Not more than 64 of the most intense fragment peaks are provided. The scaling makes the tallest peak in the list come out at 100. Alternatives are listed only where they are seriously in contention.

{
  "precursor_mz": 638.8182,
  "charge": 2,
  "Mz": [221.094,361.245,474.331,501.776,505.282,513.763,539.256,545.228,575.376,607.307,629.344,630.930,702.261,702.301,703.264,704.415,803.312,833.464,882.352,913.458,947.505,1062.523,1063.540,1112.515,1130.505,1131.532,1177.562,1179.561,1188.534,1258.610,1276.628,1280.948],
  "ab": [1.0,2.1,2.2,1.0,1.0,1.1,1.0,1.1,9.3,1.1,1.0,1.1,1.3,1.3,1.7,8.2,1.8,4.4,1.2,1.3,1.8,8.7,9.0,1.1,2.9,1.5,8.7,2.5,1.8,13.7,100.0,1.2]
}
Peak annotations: 361.245 y2 +K(+86.04)K; 474.331 y3 +I; 575.376 y4 +T; 704.415 y5 +E; 833.464 y6 +E; 947.505 y7 +N; 1062.523 y8 +D; 1177.562 y9 +D; 702.261 b6; 803.312 b7 +T; 1130.505 b9 +IK(+86.04); 1112.515 b9-H2O; 1276.628 prec
Proposed sequence: VDDNEETIK(+86.04)K
Assignment confidence: 0.90
Mods: hydroxyisobutyrylation on K9
Chemical formula: C53H89N13O23
Monoisotopic mass: 1275.6194 Da
Bonds covered: 9 of 9
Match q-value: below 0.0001
Protein: Adenylate kinase isoenzyme 1 (Ak1, Q9R0Y5)
Residues: 139-148
Precursor neutral mass: 1275.622 Da
Order not shown by the fragments: none

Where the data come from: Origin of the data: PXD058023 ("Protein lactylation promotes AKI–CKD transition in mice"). The sample originates from Mus musculus. Conditions of this sample: material: kidney. Protease used: trypsin. Instrument used: timsTOF Pro. The peak lists were processed by MaxQuant, which moves fragments of known charge to their 1+ m/z.